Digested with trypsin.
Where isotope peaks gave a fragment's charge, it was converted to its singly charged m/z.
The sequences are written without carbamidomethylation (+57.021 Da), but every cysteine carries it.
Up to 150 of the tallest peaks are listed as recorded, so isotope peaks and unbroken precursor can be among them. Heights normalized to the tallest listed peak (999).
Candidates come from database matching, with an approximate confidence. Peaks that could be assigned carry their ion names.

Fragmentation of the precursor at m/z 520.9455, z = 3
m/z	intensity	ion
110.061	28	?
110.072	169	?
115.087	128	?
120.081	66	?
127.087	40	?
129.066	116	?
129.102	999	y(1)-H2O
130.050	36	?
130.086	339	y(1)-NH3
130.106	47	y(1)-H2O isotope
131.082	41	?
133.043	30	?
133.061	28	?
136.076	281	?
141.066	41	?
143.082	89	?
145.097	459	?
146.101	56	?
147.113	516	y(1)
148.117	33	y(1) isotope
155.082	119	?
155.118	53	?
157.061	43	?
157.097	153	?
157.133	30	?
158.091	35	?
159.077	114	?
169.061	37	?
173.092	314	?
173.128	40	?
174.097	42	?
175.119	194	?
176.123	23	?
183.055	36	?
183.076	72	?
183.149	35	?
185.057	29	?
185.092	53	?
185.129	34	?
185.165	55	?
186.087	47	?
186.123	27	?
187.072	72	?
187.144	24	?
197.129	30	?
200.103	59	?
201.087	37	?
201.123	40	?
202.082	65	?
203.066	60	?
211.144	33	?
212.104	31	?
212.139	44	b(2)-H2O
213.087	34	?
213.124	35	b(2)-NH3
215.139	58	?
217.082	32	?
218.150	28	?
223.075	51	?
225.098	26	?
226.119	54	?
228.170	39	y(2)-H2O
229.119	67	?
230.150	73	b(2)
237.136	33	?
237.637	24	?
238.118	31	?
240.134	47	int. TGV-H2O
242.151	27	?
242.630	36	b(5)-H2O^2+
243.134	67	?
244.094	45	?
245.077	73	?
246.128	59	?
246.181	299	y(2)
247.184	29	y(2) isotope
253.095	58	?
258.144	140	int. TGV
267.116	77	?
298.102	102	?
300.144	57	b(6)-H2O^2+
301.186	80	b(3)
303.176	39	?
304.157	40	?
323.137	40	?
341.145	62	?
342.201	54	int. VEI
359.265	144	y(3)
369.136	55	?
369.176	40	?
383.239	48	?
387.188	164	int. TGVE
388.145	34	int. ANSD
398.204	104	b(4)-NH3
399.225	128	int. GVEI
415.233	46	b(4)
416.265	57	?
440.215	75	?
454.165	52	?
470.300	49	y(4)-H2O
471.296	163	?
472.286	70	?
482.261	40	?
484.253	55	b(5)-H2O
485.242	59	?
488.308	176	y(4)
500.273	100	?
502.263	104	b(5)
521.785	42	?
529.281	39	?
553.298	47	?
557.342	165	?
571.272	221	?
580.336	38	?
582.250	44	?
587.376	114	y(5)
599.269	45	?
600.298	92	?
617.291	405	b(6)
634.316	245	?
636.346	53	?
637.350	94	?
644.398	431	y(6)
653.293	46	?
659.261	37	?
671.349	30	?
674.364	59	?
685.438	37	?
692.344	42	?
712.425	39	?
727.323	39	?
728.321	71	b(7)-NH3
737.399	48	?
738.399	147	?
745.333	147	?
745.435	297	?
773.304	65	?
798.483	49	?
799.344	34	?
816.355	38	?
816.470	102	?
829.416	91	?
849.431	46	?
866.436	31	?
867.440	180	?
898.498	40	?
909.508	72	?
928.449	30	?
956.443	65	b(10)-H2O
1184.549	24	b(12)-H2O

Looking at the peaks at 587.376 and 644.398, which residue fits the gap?
The difference is 57.022, which corresponds to glycine (G), residue mass 57.021.

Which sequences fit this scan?
KTANSDQATGVEIVK, 0.99

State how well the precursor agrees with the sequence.
The error is -0.5 ppm, given a calculated m/z of 520.9458.